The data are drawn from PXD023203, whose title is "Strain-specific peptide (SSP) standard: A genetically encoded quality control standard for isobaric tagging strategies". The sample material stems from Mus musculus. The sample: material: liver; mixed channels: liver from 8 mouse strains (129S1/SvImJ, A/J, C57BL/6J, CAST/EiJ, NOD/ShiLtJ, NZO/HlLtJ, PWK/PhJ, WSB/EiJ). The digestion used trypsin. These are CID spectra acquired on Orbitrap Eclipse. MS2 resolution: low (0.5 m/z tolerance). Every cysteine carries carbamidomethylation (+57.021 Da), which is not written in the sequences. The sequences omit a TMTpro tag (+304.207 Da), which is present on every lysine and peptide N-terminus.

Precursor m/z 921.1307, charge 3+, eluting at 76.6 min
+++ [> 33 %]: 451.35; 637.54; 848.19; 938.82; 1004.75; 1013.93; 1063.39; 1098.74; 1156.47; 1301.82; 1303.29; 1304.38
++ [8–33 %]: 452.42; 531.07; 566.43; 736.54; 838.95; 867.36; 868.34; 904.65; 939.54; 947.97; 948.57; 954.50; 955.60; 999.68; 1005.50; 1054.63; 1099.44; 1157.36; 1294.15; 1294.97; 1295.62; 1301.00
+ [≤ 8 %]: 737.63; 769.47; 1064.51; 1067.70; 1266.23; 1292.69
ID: FHTVRDEECSELSMVADK
ID confidence: 99%
Other candidates: none found
PTMs: only the fixed ones | Formula: C105[13C]14H191N27[15N]4O39S2 | Theoretical neutral mass: 2760.3708 Da | Error: -0.2 ppm | Explained intensity: 61% | Measured neutral mass: 2760.370 Da | Order not shown by the fragments: F1-D6, E7-E11
Assignments: y1 at 451.35 | b6²⁺ at 531.07 | y2 at 566.43 | y3 at 637.54 | y4 at 736.54 | y4 iso1 at 737.63 | b11-H2O²⁺ at 838.95 | b11²⁺ at 848.19 | y5 at 867.36 | b12²⁺ at 904.65 | b13²⁺ at 947.97 | y6 at 954.50 | y6 iso1 at 955.60 | b14-H2O²⁺ at 1004.75 | b14²⁺ at 1013.93 | b15²⁺ at 1063.39 | y7 at 1067.70 | b16²⁺ at 1098.74 | b17²⁺ at 1156.47